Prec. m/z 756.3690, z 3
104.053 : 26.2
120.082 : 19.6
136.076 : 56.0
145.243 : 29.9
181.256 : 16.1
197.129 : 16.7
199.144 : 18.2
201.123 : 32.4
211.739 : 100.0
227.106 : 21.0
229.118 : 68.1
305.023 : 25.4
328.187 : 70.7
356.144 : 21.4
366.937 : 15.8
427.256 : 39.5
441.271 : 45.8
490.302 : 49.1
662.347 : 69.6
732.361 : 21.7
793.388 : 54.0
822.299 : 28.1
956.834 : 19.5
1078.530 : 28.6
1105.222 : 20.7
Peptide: VEVVIPEEYMGDIMGDITSR(+14.02)
Match confidence: speculative
Runners-up: VEVVIPEEYMGDIMGD(+14.02)ITSR, speculative
The fragments leave the site open.
Measured neutral mass: 2266.085 Da
Labelled peaks under the best match:
104.053  immonium M
136.076  immonium Y
199.144  int. VV
201.123  a2
229.118  b2
328.187  b3
356.144  int. PEE
427.256  b4
441.271  int. EVVI
490.302  y4
662.347  y6
793.388  y7
1078.530  y10

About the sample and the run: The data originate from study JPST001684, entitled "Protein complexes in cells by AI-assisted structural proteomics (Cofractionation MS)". Species: Bacillus subtilis subsp. subtilis str. 168. Sample details: strain: 168. Digested with trypsin. For these measurements the instrument was Q Exactive.